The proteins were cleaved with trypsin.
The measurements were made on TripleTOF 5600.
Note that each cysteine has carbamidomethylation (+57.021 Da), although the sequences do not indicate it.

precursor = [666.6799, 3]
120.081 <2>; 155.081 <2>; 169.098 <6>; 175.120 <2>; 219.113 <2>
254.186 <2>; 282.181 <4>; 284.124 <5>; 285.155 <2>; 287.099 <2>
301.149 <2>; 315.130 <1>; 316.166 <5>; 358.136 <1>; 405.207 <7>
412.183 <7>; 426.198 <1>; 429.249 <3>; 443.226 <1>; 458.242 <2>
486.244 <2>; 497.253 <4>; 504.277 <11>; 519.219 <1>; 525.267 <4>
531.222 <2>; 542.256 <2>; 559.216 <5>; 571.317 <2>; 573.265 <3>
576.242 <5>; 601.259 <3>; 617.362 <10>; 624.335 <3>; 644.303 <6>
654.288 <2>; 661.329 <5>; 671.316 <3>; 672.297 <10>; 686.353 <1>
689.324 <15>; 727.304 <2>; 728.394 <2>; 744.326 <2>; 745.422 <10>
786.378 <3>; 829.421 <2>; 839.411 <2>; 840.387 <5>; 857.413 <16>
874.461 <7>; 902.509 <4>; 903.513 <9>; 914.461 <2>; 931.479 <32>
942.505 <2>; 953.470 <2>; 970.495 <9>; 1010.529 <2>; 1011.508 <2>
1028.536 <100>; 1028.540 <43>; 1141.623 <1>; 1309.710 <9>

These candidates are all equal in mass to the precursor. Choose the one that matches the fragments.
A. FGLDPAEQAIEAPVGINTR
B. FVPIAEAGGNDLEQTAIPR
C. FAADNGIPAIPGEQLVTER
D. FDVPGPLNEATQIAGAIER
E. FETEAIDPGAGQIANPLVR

Candidate C, FAADNGIPAIPGEQLVTER. The counts of b and y ions that match are 1 for A, 2 for B, 18 for C, 2 for D and 1 for E.

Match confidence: secure
Interpreted peaks:
  120.081 Imm-F
  155.081 int(PG)
  169.098 int(PA)
  175.120 y_1
  219.113 b_2
  282.181 int(IPA)
  284.124 int(PGE)
  285.155 int(NGI)
  287.099 int(DNG)
  315.130 int(GEQ)
  358.136 int(ADNG)
  405.207 y_3
  412.183 int(PGEQ)
  504.277 y_4
  519.219 b_5
  525.267 int(PGEQL)
  559.216 b_6-NH3
  571.317 y_10^2+
  576.242 b_6
  617.362 y_5
  624.335 int(PGEQLV)
  661.329 a_7
  671.316 b_7-H2O
  672.297 b_7-NH3
  689.324 b_7
  728.394 y_6-NH3
  745.422 y_6
  786.378 b_8
  829.421 a_9
  839.411 b_9-H2O
  840.387 b_9-NH3
  857.413 b_9
  874.461 y_7
  914.461 y_8-NH3
  931.479 y_8
  942.505 a_10
  953.470 b_10-NH3
  970.495 b_10
  1010.529 y_9-H2O
  1011.508 y_9-NH3
  1028.536 y_9
  1141.623 y_10
  1309.710 y_12